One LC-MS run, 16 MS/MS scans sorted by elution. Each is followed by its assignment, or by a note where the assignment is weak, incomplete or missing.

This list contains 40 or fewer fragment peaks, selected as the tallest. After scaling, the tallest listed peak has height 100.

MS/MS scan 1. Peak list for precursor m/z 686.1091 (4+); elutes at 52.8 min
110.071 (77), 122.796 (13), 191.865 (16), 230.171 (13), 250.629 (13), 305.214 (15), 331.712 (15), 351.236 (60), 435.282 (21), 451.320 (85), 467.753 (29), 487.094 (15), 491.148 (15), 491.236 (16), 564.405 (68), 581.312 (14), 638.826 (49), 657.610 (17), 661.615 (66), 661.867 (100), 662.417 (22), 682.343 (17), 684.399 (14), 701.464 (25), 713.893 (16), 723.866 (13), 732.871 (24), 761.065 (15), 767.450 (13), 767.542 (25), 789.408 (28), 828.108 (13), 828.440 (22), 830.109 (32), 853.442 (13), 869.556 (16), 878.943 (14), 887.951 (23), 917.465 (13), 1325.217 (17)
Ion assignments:
- y1 +K[TMTpro], 451.32
- y2 +L, 564.41
- y3 +H, 701.46
- y3^2+, 351.24
- y5 +PA, 869.56
- y5^2+, 435.28
- b6^2+, 467.75
- b8^2+ +LN, 581.31
- b9^2+ +N[Deamidated], 638.83
- y10-H3PO4^2+, 684.40
- b6-NH3, 917.47
- b11-H3PO4^2+, 723.87
- b14-H3PO4^2+, 887.95
- precursor-H3PO4^4+, 661.62
- imm. H, 110.07
- intact tag, 305.21
- precursor-H3PO4^4+ iso1, 661.87
Plausible peptides:
1) [TMTpro]-SRPSSDLNN[Deamidated]S[Phospho]TLQSPAHLK[TMTpro] 85%
Molecular formula: C101[13C]14H192N29[15N]4O41P; Precursor mass error: +1.1 ppm; Explained intensity: 63%; Protein match: Serine/threonine-protein kinase MARK1 (Mark1, Q8VHJ5); Stretches of unproven order: S1-D6, L7-N8, S10-S14, P15-A16

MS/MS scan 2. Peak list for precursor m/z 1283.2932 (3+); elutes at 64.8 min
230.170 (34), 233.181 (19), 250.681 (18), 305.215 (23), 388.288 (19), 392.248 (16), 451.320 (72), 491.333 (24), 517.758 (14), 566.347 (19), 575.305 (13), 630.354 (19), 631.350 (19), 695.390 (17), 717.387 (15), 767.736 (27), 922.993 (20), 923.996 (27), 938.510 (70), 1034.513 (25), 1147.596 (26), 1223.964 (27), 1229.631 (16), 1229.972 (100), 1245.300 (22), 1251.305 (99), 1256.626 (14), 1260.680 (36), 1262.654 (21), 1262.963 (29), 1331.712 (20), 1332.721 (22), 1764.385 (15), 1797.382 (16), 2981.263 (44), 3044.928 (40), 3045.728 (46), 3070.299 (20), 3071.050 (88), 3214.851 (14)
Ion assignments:
- y1 +K[TMTpro], 451.32
- y2 +D, 566.35
- y3 +E, 695.39
- y6 +GSV, 938.51
- y11^2+, 922.99
- b1 +[TMTpro]-S, 392.25
- b3 +TH, 630.35
- b4 +S, 717.39
- b7 +STE, 1034.51
- b7^2+, 517.76
- b8 +L, 1147.60
- b9 +L, 1260.68
- b10 +A, 1331.71
- intact tag, 305.22
- b10 iso1, 1332.72
Plausible peptides:
1) [TMTpro]-STHSSTELLASM[Oxidation]GS[Phospho]VDETK[TMTpro]EN[Deamidated]GSVEDK[TMTpro] 85%
Molecular formula: C138[13C]21H263N34[15N]6O64PS; Precursor mass error: +1.0 ppm; Explained intensity: 34%; Protein match: BTB/POZ domain-containing protein 8 (Btbd8, D3YUB6); Stretches of unproven order: T2-H3, S5-E7, S11-D16, E17-N21, G22-V24

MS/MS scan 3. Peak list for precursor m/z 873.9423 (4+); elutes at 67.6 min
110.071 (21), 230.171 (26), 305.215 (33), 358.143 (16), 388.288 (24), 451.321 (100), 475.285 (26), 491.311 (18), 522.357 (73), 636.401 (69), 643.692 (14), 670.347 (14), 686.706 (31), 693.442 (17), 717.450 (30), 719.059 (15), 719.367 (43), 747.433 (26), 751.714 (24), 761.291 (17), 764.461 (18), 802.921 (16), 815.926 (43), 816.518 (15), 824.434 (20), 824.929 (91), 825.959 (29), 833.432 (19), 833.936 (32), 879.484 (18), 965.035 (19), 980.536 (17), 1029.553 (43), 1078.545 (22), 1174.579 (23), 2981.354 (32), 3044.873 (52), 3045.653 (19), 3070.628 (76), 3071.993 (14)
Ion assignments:
- y1 +K[TMTpro], 451.32
- y2 +A, 522.36
- y3 +N, 636.40
- y4 +Q, 764.46
- y5 +D, 879.48
- y6 +T, 980.54
- b4, 717.45
- b5 +V, 816.52
- b7^2+ +HK[TMTpro], 693.44
- b13^2+, 1078.55
- b13^3+, 719.37
- b14^3+ +P, 751.71
- y4-NH3, 747.43
- b12-H3PO4^2+, 965.04
- b13-H3PO4^2+, 1029.55
- internal EPM, 358.14
- imm. H, 110.07
- intact tag, 305.22
Plausible peptides:
1) [TMTpro]-ALVEVHK[TMTpro]SEES[Phospho]EEPMETDQNAK[TMTpro] 55%
2) [TMTpro]-ALVEVHK[TMTpro]S[Phospho]EESEEPMETDQNAK[TMTpro] 45%
The fragments leave the site open.
Protein match: Heat shock 70 kDa protein 4 (Hspa4, Q61316)

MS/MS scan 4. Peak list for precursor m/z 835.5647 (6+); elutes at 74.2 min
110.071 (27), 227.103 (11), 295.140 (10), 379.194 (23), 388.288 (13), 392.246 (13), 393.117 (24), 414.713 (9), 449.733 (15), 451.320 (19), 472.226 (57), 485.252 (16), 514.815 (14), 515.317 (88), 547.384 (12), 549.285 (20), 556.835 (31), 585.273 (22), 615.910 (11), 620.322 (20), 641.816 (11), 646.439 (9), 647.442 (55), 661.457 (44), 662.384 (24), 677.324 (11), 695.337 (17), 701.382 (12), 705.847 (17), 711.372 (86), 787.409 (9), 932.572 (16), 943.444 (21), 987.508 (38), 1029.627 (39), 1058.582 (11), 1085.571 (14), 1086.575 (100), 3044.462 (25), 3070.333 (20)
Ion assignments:
- y1 +K[TMTpro], 451.32
- y3 +PL, 661.46
- y4^2+ +K[TMTpro], 547.38
- y5^2+ +H, 615.91
- b2 +[TMTpro]-ED, 549.29
- b3 +A, 620.32
- b4^2+ +H, 379.19
- b5^2+ +A, 414.71
- b6 +D, 943.44
- b6^2+, 472.23
- b8^2+ +PE, 585.27
- b9^2+ +I, 641.82
- b10^2+ +Q, 705.85
- imm. H, 110.07
Plausible peptides:
1) [TMTpro]-EDAHADPEIQPM[Oxidation]K[TMTpro]EDDGT[Phospho]FGEYS[Phospho]DAEDHK[TMTpro]PLK[TMTpro] isolated at M+1 45%
2) [TMTpro]-EDAHADPEIQPM[Oxidation]K[TMTpro]EDDGTFGEY[Phospho]S[Phospho]DAEDHK[TMTpro]PLK[TMTpro] isolated at M+1 30%
3) [TMTpro]-EDAHADPEIQPM[Oxidation]K[TMTpro]EDDGT[Phospho]FGEY[Phospho]SDAEDHK[TMTpro]PLK[TMTpro] isolated at M+1 15%
The fragments leave the site open.
Protein match: Neuronal cell adhesion molecule (Nrcam, Q810U4)

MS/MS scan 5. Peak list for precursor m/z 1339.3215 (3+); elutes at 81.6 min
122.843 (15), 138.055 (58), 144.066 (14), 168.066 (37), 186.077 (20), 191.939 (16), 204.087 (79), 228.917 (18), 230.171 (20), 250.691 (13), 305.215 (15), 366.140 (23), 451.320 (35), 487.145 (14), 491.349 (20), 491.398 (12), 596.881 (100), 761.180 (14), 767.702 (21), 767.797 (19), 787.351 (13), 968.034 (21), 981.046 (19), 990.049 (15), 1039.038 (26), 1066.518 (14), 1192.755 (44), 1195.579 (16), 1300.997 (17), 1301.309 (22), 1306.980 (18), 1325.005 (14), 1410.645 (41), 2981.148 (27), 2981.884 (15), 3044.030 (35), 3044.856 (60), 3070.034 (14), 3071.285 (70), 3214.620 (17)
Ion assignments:
- y1 +K[TMTpro], 451.32
- y5, 1192.76
- y5^2+, 596.88
- y13^2+, 1039.04
- b11, 1410.65
- y13-H3PO4^2+, 990.05
- intact tag, 305.22
Plausible peptides:
1) [TMTpro]-GGSLGC[Carbamidomethyl]QTETDPDTQSPPYMGATS[Phospho]PPK[TMTpro]DK[TMTpro] isolated at M+1 55%

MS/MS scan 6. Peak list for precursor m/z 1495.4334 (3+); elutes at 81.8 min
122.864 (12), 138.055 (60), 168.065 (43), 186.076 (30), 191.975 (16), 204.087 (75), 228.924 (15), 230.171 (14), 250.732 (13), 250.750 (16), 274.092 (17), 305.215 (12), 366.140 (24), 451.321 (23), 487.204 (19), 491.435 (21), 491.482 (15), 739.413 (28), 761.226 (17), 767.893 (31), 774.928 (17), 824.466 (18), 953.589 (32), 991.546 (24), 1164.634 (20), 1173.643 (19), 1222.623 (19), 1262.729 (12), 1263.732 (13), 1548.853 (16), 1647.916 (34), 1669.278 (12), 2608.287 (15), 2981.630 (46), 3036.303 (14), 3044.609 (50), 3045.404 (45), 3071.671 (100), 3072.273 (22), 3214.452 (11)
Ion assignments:
- y1 +K[TMTpro], 451.32
- y4 +GC[Carbamidomethyl]A, 739.41
- y13^2+, 991.55
- y17^2+, 1222.62
- b3 +[TMTpro]-EK[TMTpro]S, 953.59
- b6 +PPD, 1262.73
- b9 +QSA, 1548.85
- b9^2+, 774.93
- b10 +V, 1647.92
- b10^2+, 824.47
- y17-H3PO4^2+, 1173.64
- intact tag, 305.22
- b6 iso1, 1263.73
Plausible peptides:
1) [TMTpro]-EK[TMTpro]SPPDQSAVPNT[Phospho]PPST[Phospho]PVK[TMTpro]LEEAGDGC[Carbamidomethyl]AK[TMTpro] isolated at M+1 60%
2) [TMTpro]-EK[TMTpro]SPPDQSAVPNT[Phospho]PPS[Phospho]TPVK[TMTpro]LEEAGDGC[Carbamidomethyl]AK[TMTpro] isolated at M+1 25%
3) [TMTpro]-EK[TMTpro]SPPDQSAVPN[Deamidated]T[Phospho]PPS[Phospho]TPVK[TMTpro]LEEAGDGC[Carbamidomethyl]AK[TMTpro] 5%

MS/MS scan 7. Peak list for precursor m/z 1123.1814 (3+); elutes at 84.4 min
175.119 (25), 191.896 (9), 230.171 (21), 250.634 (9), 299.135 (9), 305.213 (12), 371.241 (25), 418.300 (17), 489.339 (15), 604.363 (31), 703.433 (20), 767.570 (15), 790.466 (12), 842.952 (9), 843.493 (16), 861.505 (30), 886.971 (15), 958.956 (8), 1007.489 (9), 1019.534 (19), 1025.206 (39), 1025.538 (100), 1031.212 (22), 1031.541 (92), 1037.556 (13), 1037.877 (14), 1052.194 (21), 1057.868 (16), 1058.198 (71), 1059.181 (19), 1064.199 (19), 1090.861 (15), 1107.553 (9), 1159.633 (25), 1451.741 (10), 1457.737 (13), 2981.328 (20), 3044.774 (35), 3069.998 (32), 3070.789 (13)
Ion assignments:
- y1 +R, 175.12
- y3 +PV, 371.24
- b1 +[TMTpro]-L, 418.30
- b2 +A, 489.34
- b3 +D, 604.36
- b4 +V, 703.43
- b5 +S, 790.47
- b6 +A, 861.51
- b10, 1159.63
- b15^2+, 842.95
- b6-H2O, 843.49
- internal PSGG, 299.14
- intact tag, 305.21
Plausible peptides:
1) [TMTpro]-LADVSAPSGGPPPPHS[Phospho]PYSGPPS[Phospho]RGS[Phospho]PVR 25%
2) [TMTpro]-LADVSAPSGGPPPPHS[Phospho]PYS[Phospho]GPPSRGS[Phospho]PVR 25%
3) [TMTpro]-LADVSAPSGGPPPPHS[Phospho]PY[Phospho]SGPPSRGS[Phospho]PVR 10%
4) [TMTpro]-LADVSAPSGGPPPPHSPYS[Phospho]GPPS[Phospho]RGS[Phospho]PVR 10%
The fragments leave the site open.

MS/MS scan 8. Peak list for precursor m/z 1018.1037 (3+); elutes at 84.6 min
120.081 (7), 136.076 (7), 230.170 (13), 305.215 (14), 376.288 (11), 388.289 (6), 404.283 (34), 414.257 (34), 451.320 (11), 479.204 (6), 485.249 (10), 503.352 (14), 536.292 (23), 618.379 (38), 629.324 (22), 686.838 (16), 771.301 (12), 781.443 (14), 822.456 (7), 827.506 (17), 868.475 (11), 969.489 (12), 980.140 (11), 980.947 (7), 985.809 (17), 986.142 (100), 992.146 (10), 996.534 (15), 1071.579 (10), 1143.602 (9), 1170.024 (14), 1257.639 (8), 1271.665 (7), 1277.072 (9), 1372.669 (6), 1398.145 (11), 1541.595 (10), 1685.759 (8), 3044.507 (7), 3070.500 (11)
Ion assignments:
- y4, 479.20
- b5, 822.46
- b6 +M[Oxidation], 969.49
- y14-H3PO4, 1541.60
- y14-H3PO4^2+, 771.30
- intact tag, 305.22
Plausible peptides:
1) [TMTpro]-SLTSEM[Oxidation]LMLSPGS[Phospho]EEDEAHEGC[Carbamidomethyl]SR 55%

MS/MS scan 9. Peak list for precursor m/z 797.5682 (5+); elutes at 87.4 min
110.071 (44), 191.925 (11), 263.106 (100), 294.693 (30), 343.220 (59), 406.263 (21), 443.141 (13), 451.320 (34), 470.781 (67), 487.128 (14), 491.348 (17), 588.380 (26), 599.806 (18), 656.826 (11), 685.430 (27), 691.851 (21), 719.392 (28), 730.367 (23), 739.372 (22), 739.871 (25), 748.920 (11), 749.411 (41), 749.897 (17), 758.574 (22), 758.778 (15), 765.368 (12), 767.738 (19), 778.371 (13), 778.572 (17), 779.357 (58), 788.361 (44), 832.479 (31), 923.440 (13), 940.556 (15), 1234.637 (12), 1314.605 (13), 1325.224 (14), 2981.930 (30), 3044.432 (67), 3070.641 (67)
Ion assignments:
- y1 +K[TMTpro], 451.32
- y2 +H, 588.38
- y2^2+, 294.69
- y3 +P, 685.43
- y3^2+, 343.22
- y6 +PSA, 940.56
- y6^2+, 470.78
- y10^2+, 691.85
- b1 +[TMTpro]-T, 406.26
- b4 +PSE, 719.39
- b5 +L, 832.48
- b8^2+ +HND, 599.81
- b9^2+ +N, 656.83
- b10^2+ +F, 730.37
- y15-H2O^2+, 923.44
- b11-NH3^2+, 765.37
- internal PN[Deamidated]DD, 443.14
- imm. H, 110.07
Plausible peptides:
1) [TMTpro]-TPSELHNDNFSLS[Phospho]T[Phospho]IAEGSHPN[Deamidated]DDPSAPHK[TMTpro] 25%
2) [TMTpro]-TPSELHNDNFSLS[Phospho]TIAEGS[Phospho]HPNDDPSAPHK[TMTpro] isolated at M+1 15%
3) [TMTpro]-TPSELHNDNFS[Phospho]LSTIAEGS[Phospho]HPNDDPSAPHK[TMTpro] isolated at M+1 15%
4) [TMTpro]-TPSELHNDNFS[Phospho]LS[Phospho]TIAEGSHPNDDPSAPHK[TMTpro] isolated at M+1 10%

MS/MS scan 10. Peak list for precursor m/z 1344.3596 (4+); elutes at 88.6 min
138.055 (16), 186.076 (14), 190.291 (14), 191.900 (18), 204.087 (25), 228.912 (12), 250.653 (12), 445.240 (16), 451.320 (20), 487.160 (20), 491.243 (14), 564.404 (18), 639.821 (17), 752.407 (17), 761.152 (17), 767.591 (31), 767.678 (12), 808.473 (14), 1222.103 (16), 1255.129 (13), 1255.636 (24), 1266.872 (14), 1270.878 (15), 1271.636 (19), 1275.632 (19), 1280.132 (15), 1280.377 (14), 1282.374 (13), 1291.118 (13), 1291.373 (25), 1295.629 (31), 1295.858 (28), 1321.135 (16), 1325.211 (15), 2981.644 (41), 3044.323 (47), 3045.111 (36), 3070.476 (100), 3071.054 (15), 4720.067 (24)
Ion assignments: no assignments
Plausible peptides: unknown

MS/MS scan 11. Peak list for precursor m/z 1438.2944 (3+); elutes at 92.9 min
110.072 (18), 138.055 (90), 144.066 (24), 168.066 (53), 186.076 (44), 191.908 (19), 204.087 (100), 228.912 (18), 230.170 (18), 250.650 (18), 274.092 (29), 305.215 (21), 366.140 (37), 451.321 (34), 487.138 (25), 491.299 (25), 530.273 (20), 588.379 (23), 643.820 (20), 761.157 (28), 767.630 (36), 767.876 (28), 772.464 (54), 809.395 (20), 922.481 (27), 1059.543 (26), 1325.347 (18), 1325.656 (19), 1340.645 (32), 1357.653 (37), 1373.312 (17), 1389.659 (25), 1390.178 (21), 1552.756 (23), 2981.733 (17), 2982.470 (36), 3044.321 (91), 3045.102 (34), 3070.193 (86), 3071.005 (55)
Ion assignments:
- y1 +K[TMTpro], 451.32
- y2 +H, 588.38
- y4 +PS, 772.46
- b6, 809.40
- b7 +L, 922.48
- b8 +H, 1059.54
- b8^2+, 530.27
- b11-H3PO4^2+, 643.82
- b13-H3PO4^2+, 767.88
- imm. H, 110.07
- intact tag, 305.22
Plausible peptides:
1) [TMTpro]-GEGSSSLHASS[Phospho]FTPGTS[Phospho]PTSVSSLDEDSDSS[Phospho]PSHK[TMTpro] 10%
2) [TMTpro]-GEGSSSLHAS[Phospho]SFTPGTS[Phospho]PTSVSSLDEDSDSS[Phospho]PSHK[TMTpro] 5%
3) [TMTpro]-GEGSSSLHASSFTPGTS[Phospho]PTSVSSLDEDSDS[Phospho]S[Phospho]PSHK[TMTpro] 5%
4) [TMTpro]-GEGSSSLHASSFTPGTS[Phospho]PTSVSSLDEDS[Phospho]DSS[Phospho]PSHK[TMTpro] 5%
The fragments leave the site open.

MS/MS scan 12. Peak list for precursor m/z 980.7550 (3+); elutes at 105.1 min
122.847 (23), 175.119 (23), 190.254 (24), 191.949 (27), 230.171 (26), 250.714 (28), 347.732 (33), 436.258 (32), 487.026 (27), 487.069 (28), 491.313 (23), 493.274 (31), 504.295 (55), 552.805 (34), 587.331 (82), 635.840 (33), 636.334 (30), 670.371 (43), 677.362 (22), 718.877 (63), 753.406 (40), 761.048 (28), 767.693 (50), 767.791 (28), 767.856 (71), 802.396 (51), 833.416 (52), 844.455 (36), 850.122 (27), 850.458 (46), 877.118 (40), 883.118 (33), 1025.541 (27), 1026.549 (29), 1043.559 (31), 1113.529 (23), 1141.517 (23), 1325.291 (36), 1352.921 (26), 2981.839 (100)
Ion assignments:
- y1 +R, 175.12
- y3^2+ +SK[TMTpro], 347.73
- y6^2+ +PTD, 504.30
- b1 +[TMTpro]-M, 436.26
- b2 +G, 493.27
- b4 +PS, 677.36
- b8, 1141.52
- y8-H3PO4^2+, 587.33
- b6-H3PO4, 833.42
- b8-H3PO4, 1043.56
- a8, 1113.53
Plausible peptides:
1) [TMTpro]-MGPSSS[Phospho]PIPS[Phospho]PS[Phospho]PS[Phospho]PTDSK[TMTpro]R 65%
2) [TMTpro]-MGPSS[Phospho]SPIPS[Phospho]PS[Phospho]PS[Phospho]PTDSK[TMTpro]R 20%
The fragments leave the site open.
Protein match: Protein kinase C gamma type (Prkcg, P63318)

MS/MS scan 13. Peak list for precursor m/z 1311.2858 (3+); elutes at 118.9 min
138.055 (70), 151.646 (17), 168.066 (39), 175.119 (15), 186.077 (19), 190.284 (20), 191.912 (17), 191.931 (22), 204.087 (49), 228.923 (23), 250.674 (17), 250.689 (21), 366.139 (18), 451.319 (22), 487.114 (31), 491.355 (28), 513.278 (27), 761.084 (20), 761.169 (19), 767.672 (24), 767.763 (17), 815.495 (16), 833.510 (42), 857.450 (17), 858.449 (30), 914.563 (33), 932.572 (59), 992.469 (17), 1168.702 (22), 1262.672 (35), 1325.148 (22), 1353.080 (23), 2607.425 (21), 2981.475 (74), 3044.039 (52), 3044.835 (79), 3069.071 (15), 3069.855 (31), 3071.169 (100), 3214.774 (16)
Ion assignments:
- y1 +R, 175.12
- y7, 857.45
- b5, 833.51
- b6 +V, 932.57
- y9-H3PO4^2+, 513.28
- b5-H2O, 815.50
- b6-H2O, 914.56
- y7 iso1, 858.45
Plausible peptides:
1) [TMTpro]-VLSQTVPSSGTNGVSMPADC[Carbamidomethyl]TGPATSVS[Phospho]PENLTQR isolated at M+2 25%
2) [TMTpro]-VLSQTVPS[Phospho]SGTN[Deamidated]GVSMPADC[Carbamidomethyl]TGPATSVSPENLTQR isolated at M+1 15%

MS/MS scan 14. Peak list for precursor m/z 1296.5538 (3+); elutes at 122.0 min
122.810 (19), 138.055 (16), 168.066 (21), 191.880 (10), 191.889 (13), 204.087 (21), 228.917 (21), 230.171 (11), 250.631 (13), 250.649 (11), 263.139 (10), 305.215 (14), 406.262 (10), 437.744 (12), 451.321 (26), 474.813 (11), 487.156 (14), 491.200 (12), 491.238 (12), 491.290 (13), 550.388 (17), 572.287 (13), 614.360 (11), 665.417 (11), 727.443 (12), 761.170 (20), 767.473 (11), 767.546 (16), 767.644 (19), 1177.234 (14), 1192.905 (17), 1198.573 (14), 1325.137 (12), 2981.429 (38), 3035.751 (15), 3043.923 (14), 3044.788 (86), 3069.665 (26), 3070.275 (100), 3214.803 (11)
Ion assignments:
- y1 +K[TMTpro], 451.32
- y2 +V, 550.39
- y3 +D, 665.42
- b1 +[TMTpro]-T, 406.26
- b3 +HA, 614.36
- b4 +L, 727.44
- b5^2+ +M[Oxidation], 437.74
- intact tag, 305.22
Plausible peptides:
1) [TMTpro]-THALM[Oxidation]LYFS[Phospho]GEQSDDDISS[Phospho]PS[Phospho]DHEDVK[TMTpro] 15%
2) [TMTpro]-THALM[Oxidation]LYFS[Phospho]GEQS[Phospho]DDDISS[Phospho]PSDHEDVK[TMTpro] 10%
3) [TMTpro]-THALM[Oxidation]LYFS[Phospho]GEQSDDDIS[Phospho]S[Phospho]PSDHEDVK[TMTpro] 5%
4) [TMTpro]-THALM[Oxidation]LYFS[Phospho]GEQS[Phospho]DDDISSPS[Phospho]DHEDVK[TMTpro] 5%
The fragments leave the site open.

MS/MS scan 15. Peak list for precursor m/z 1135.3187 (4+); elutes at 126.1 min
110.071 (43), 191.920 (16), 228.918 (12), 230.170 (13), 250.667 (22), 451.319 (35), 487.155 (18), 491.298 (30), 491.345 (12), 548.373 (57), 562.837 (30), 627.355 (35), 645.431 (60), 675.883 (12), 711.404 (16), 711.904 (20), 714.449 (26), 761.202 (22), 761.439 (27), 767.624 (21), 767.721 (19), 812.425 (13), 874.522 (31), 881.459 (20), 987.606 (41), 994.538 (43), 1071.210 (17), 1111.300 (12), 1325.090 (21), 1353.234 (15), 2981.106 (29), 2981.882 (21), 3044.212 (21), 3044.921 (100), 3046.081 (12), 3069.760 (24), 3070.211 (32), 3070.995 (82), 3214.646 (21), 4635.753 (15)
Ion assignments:
- y1 +K[TMTpro], 451.32
- y2 +P, 548.37
- y4 +PS[Phospho], 812.43
- b4, 761.44
- b5 +I, 874.52
- b6 +I, 987.61
- b7^2+ +H, 562.84
- b8^2+ +E, 627.36
- b9^2+ +P, 675.88
- b10^2+ +A, 711.40
- y4-H3PO4, 714.45
- imm. H, 110.07
- b10^2+ iso1, 711.90
Plausible peptides:
1) [TMTpro]-DDILIIHEPAPLPGPVK[TMTpro]DHTT[Phospho]PS[Phospho]ENGDVPS[Phospho]PK[TMTpro] 45%
2) [TMTpro]-DDILIIHEPAPLPGPVK[TMTpro]DHT[Phospho]T[Phospho]PSENGDVPS[Phospho]PK[TMTpro] 25%
3) [TMTpro]-DDILIIHEPAPLPGPVK[TMTpro]DHT[Phospho]TPS[Phospho]ENGDVPS[Phospho]PK[TMTpro] 10%
The fragments leave the site open.

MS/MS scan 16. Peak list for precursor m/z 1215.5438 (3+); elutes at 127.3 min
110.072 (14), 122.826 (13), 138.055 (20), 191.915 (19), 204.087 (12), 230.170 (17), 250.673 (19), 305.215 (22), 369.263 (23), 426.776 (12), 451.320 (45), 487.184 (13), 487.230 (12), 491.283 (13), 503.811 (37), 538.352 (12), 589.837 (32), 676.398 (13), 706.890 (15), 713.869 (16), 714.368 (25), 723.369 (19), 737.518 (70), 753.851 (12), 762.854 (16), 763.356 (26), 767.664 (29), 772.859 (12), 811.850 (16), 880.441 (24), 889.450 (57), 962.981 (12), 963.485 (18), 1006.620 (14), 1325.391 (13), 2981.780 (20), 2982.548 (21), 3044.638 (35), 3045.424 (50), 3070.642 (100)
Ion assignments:
- y1 +K[TMTpro], 451.32
- y2 +S, 538.35
- b1 +[TMTpro]-K[TMTpro], 737.52
- b1^2+, 369.26
- b4 +PGD, 1006.62
- b4^2+, 503.81
- b6^2+ +GD, 589.84
- b8^2+ +SF, 706.89
- b11^2+ +YSD, 889.45
- b12^2+ +F, 962.98
- y13-H3PO4^2+, 811.85
- b11-H2O^2+, 880.44
- intact tag, 305.22
- b12^2+ iso1, 963.49
Plausible peptides:
1) [TMTpro]-K[TMTpro]PGDGDSFYSDFPPGGSTNS[Phospho]AS[Phospho]S[Phospho]SK[TMTpro] 15%
2) [TMTpro]-K[TMTpro]PGDGDSFYSDFPPGGS[Phospho]TNS[Phospho]AS[Phospho]SSK[TMTpro] 10%
3) [TMTpro]-K[TMTpro]PGDGDSFYSDFPPGGS[Phospho]TNS[Phospho]ASS[Phospho]SK[TMTpro] 10%
4) [TMTpro]-K[TMTpro]PGDGDSFYSDFPPGGS[Phospho]TNSAS[Phospho]S[Phospho]SK[TMTpro] 10%
The fragments leave the site open.

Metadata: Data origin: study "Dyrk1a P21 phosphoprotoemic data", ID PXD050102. The sample originates from Mus musculus. Experimental condition: material: whole brain; time: postnatal day 21; extract: phosphopeptide immunoaffinity enrichment. The digesting enzyme was trypsin. Instrument = Orbitrap Fusion; fragmentation = HCD.